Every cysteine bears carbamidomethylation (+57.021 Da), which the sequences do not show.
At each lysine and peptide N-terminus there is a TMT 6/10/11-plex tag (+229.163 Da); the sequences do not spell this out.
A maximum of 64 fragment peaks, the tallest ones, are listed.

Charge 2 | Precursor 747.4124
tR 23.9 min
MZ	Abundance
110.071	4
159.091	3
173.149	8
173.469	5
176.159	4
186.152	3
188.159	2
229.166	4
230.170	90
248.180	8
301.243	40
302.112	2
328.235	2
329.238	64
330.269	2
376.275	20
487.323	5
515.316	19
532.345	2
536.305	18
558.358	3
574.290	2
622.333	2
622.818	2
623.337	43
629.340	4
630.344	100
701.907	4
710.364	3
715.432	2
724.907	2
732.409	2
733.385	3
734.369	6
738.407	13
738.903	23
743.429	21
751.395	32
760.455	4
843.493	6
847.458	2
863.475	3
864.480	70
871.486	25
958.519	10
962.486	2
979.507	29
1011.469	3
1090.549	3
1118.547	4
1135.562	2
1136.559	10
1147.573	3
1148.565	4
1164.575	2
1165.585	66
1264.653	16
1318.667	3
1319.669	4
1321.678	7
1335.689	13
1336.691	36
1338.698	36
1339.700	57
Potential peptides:
1) VWDLQSCK, probability 0.99
Modified residues: only the fixed ones; Monoisotopic mass: 1492.8114 Da; Precursor mass error: -0.8 ppm; Bond coverage: 7 of 7; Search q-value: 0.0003; Precursor neutral mass: 1492.810 Da
Peaks accounted for: 376.275: y1 +K; 536.305: y2 +C; 623.337: y3 +S; 751.395: y4 +Q; 864.480: y5 +L; 979.507: y6 +D; 1165.585: y7 +W; 329.238: b1 +V; 515.316: b2 +W; 630.344: b3 +D; 743.429: b4 +L; 871.486: b5 +Q; 958.519: b6 +S; 1118.547: b7 +C; 733.385: y4-H2O; 734.369: y4-NH3; 847.458: y5-NH3; 962.486: y6-NH3; 1147.573: y7-H2O; 1148.565: y7-NH3; 574.290: y7-H2O++; 301.243: a1; 487.323: a2; 715.432: a4; 843.493: a5; 1090.549: a7; 738.407: parent-H2O++; 738.903: parent-NH3++; 302.112: int(WD); 159.091: immonium W; 230.170: cleaved tag

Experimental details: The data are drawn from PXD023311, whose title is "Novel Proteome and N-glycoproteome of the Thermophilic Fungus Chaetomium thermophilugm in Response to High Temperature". Organism: Thermochaetoides thermophila. Sample conditions: strain: CGMCC 3.17990; material: mycelium; medium: CCM medium; time: 3 days growth; temperature: 30, 50 and 55 °C mixed in one TMT set; fraction: 12. Digestion enzyme: trypsin. These are HCD spectra acquired on Q Exactive Plus.